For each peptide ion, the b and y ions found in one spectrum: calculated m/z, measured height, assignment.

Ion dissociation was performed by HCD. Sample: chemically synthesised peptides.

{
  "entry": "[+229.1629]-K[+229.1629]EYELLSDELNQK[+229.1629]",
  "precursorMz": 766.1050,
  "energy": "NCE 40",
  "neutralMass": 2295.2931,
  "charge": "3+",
  "peaks": [[358.739, 29, "b2^2"], [376.276, 51, "y1"], [440.271, 16, "b3^2"], [504.792, 100, "b4^2"], [561.334, 54, "b5^2"], [587.428, 6, "b1"], [617.876, 19, "b6^2"], [618.377, 41, "y3"], [661.392, 6, "b7^2"], [716.471, 9, "b2"], [718.906, 38, "b8^2"], [731.461, 10, "y4"], [783.427, 12, "b9^2"], [860.504, 8, "y5"], [879.534, 5, "b3"], [975.531, 5, "y6"], [1008.577, 15, "b4"], [1062.563, 9, "y7"], [1121.661, 6, "b5"], [1436.804, 2, "b8"]]
}

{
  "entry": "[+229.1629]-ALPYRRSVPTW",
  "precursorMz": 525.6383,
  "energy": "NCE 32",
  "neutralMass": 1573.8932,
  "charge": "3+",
  "peaks": [[205.097, 100, "y1"], [301.207, 13, "b1"], [306.145, 29, "y2"], [403.198, 40, "y3"], [414.291, 19, "b2"], [415.758, 16, "b5^2"], [451.254, 3, "y7^2"], [493.809, 19, "b6^2"], [502.266, 14, "y4"], [537.325, 10, "b7^2"], [581.312, 3, "y9^2"], [586.859, 16, "b8^2"], [635.385, 2, "b9^2"], [637.854, 5, "y10^2"], [674.407, 2, "b4"], [685.909, 11, "b10^2"], [745.399, 3, "y6"]]
}

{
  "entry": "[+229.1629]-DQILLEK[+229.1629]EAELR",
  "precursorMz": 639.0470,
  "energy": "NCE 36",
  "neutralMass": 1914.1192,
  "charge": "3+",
  "peaks": [[175.119, 48, "y1"], [288.203, 100, "y2"], [345.197, 26, "b1"], [417.246, 2, "y3"], [473.256, 27, "b2"], [487.795, 16, "y6^2"], [488.283, 24, "y4"], [552.317, 4, "y7^2"], [586.340, 30, "b3"], [608.859, 6, "y8^2"], [617.325, 5, "y5"], [649.908, 13, "b7^2"], [665.401, 10, "y9^2"], [699.424, 22, "b4"], [714.429, 30, "b8^2"], [721.943, 6, "y10^2"], [749.948, 21, "b9^2"], [785.972, 17, "y11^2"], [812.508, 11, "b5"], [814.469, 81, "b10^2"], [871.011, 21, "b11^2"], [941.551, 11, "b6"], [974.583, 3, "y6"], [1103.626, 4, "y7"], [1216.710, 5, "y8"], [1329.794, 4, "y9"]]
}

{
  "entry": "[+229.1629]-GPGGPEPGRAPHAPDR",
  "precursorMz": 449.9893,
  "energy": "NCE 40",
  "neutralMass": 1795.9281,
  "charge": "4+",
  "peaks": [[175.119, 36, "y1"], [194.103, 2, "y3^2"], [287.192, 23, "b1"], [290.146, 3, "y2"], [298.151, 2, "y5^2"], [346.677, 2, "y6^2"], [358.525, 1, "y10^3"], [384.244, 2, "b2"], [387.199, 20, "y3"], [441.266, 26, "b3"], [458.236, 14, "y4"], [460.246, 2, "y8^2"], [488.757, 4, "y9^2"], [498.287, 100, "b4"], [517.783, 10, "b9^2"], [537.284, 38, "y10^2"], [553.301, 6, "b10^2"], [595.295, 4, "y5"], [601.805, 3, "y11^2"], [670.357, 2, "b12^2"], [692.347, 11, "y6"], [724.383, 6, "b6"], [763.385, 6, "y7"]]
}

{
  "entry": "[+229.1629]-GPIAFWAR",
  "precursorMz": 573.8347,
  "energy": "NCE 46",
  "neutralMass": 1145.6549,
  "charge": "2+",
  "peaks": [[175.119, 84, "y1"], [246.156, 11, "y2"], [287.192, 30, "b1"], [384.244, 11, "b2"], [432.235, 8, "y3"], [497.328, 53, "b3"], [568.366, 100, "b4"], [579.304, 5, "y4"], [650.341, 8, "y5"], [715.434, 30, "b5"], [763.425, 4, "y6"], [860.478, 7, "y7"]]
}

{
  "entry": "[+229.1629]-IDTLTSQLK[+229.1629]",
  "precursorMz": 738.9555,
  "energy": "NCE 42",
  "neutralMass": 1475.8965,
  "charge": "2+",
  "peaks": [[343.254, 34, "b1"], [376.276, 69, "y1"], [458.281, 100, "b2"], [489.360, 34, "y2"], [559.329, 46, "b3"], [617.418, 15, "y3"], [672.413, 30, "b4"], [704.450, 26, "y4"], [773.461, 18, "b5"], [805.498, 26, "y5"], [860.493, 11, "b6"], [918.582, 8, "y6"], [988.551, 15, "b7"], [1019.630, 15, "y7"], [1101.635, 5, "b8"], [1134.657, 11, "y8"]]
}

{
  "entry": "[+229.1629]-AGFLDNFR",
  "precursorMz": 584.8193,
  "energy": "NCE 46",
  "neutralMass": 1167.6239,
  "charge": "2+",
  "peaks": [[175.119, 95, "y1"], [276.132, 10, "y4^2"], [301.207, 33, "b1"], [322.187, 25, "y2"], [358.229, 58, "b2"], [436.230, 88, "y3"], [505.297, 100, "b3"], [551.257, 6, "y4"], [618.381, 21, "b4"], [664.341, 5, "y5"], [733.408, 54, "b5"], [811.410, 2, "y6"], [847.451, 12, "b6"], [868.431, 7, "y7"]]
}